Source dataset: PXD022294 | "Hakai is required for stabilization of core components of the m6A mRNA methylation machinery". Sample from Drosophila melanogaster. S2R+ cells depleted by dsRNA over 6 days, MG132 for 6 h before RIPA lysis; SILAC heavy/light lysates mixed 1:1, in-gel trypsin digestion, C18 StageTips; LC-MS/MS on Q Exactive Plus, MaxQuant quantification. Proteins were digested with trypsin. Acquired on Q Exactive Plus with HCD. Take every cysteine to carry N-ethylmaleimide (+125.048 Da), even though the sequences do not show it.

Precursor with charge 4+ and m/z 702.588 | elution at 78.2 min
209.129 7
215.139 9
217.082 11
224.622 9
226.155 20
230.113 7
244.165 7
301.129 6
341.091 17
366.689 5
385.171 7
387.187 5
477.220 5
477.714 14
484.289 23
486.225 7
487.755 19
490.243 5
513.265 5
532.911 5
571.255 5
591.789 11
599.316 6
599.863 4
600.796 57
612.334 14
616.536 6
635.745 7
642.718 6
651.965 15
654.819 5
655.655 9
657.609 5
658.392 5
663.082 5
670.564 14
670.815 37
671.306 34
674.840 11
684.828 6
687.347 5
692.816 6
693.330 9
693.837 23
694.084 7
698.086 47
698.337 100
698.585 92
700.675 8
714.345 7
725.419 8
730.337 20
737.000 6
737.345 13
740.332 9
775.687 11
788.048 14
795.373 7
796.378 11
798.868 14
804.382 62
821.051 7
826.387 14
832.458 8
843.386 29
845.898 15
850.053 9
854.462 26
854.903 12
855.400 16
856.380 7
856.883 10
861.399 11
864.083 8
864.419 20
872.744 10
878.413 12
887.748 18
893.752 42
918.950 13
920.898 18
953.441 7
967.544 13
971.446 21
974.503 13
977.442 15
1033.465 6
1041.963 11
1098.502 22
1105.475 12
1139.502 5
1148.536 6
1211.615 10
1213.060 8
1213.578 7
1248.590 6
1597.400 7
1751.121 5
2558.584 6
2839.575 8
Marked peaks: 484.289 y4, 599.316 y5 +D, 714.345 y6 +D, 843.386 y7 +E, 971.446 y8 +Q, 486.225 y8 2+, 600.796 y10 2+ +TK, 730.337 y13 2+ +GSD, 798.868 y14 2+ +H, 532.911 y14 3+, 856.380 y15 2+ +D, 571.255 y15 3+, 920.898 y16 2+ +E, 977.442 y17 2+ +I, 651.965 y17 3+, 1041.963 y18 2+ +E, 1098.502 y19 2+ +L, 861.399 y23 3+, 893.752 y24 3+ +P, 670.564 y24 4+, 226.155 b2 +KP, 513.265 b5 +SAE, 612.334 b6 +V, 725.419 b7 +L, 854.462 b8 +E, 967.544 b9 +I, 1211.615 b11 +ED, 674.840 b12 2+ +H, 804.382 b15 2+ +GSD, 854.903 b16 2+ +T, 918.950 b17 2+ +K, 655.655 b18 3+ +Q, 821.051 b22 3+, 850.053 b23 3+ +S, 887.748 b24 3+ +I, 953.441 y8-H2O, 477.220 y8-H2O 2+, 477.714 y8-NH3 2+, 591.789 y10-H2O 2+, 692.816 y12-H2O 2+, 209.129 b2-NH3, 795.373 b15-H2O 2+, 845.898 b16-H2O 2+, 698.086 precursor-H2O 4+, 698.337 precursor-NH3 4+, 217.082 int DT, 385.171 int PSAE, 387.187 int SAEV, 670.815 y24 4+ 13C, 698.585 precursor-NH3 4+ 13C, 855.400 b16 2+ 13C, 856.883 y15 2+ 13C
Peptide call: KPSAEVLEIEDHGSDTKQEDDHSIK
Reliability: 0.99
Modified residues: none
Monoisotopic mass: 2806.3257 Da
Backbone bonds with an ion: 20 of 24
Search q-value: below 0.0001
Precursor neutral mass: 2806.323 Da